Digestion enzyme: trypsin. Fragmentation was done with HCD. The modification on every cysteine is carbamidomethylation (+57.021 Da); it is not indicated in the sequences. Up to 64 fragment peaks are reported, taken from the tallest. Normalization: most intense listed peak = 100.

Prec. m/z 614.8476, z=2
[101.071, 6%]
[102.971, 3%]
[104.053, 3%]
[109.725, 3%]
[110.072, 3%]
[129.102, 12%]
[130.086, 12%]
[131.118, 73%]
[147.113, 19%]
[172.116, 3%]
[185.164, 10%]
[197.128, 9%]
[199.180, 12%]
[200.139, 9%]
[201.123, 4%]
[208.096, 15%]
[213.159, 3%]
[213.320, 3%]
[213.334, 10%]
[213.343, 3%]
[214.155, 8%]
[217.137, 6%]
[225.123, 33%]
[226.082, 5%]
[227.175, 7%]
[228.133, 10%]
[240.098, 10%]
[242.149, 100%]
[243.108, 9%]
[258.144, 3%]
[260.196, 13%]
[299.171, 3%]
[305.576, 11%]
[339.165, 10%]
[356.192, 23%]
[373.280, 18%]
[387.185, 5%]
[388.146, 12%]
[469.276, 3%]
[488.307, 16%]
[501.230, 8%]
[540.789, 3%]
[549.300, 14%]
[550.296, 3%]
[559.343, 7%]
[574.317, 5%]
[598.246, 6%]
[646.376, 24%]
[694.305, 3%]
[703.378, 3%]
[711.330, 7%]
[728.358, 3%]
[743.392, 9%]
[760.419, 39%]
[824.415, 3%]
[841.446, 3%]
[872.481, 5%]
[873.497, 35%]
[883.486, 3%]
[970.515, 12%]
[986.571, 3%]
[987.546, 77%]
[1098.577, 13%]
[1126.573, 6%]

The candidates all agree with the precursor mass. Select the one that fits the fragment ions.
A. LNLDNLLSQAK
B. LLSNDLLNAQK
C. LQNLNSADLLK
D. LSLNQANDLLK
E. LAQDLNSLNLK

Select C (LQNLNSADLLK). Matched b and y ions by option: 3 for A, 3 for B, 12 for C, 5 for D and 2 for E.

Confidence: very strong
Peak assignments: b2 = 242.149, y9 = 987.546, y7 = 760.419, y8 = 873.497, b2-NH3 = 225.123, y6 = 646.376, b3 = 356.192, y1 = 147.113, y3 = 373.280, y4 = 488.307, y10-H2O²⁺ = 549.300, y10-NH3 = 1098.577, y2 = 260.196, y9-NH3 = 970.515, internal-LL-CO = 199.180, y1-H2O = 129.102, y1-NH3 = 130.086, internal-NSAD = 388.146, b3-NH3 = 339.165, internal-NL = 228.133, internal-QN = 243.108, internal-NL-CO = 200.139, y7-NH3 = 743.392, a2 = 214.155, internal-LL = 227.175, y5 = 559.343, imm(Q) = 101.071, internal-SADL = 387.185, b4 = 469.276